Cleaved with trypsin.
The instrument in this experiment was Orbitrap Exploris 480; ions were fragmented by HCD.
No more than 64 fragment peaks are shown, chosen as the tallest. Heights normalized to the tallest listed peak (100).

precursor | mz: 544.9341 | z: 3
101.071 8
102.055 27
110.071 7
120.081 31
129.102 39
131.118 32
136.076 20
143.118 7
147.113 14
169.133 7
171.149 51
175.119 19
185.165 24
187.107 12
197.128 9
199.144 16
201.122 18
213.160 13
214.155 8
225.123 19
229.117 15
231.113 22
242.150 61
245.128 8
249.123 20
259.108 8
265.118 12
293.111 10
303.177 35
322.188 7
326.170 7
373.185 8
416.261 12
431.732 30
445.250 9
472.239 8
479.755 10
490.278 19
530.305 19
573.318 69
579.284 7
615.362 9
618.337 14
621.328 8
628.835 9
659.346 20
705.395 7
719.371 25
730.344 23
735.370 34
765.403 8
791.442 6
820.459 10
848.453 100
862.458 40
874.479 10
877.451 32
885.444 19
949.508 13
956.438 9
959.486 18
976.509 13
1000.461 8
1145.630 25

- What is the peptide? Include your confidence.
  {"EFDLKDPEENLGAR": "99%"}

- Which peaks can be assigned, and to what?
  - 175.119: y1
- 303.177: y3
- 416.261: y4
- 530.305: y5
- 659.346: y6
- 885.444: y8
- 1000.461: y9
- 621.328: y11(2+)
- 259.108: b2-H2O
- 730.344: b6-H2O
- 956.438: b8-H2O
- 102.055: a1
- 249.123: a2
- 242.150: internal LGA
- 472.239: internal DLKD
- 120.081: imm(F)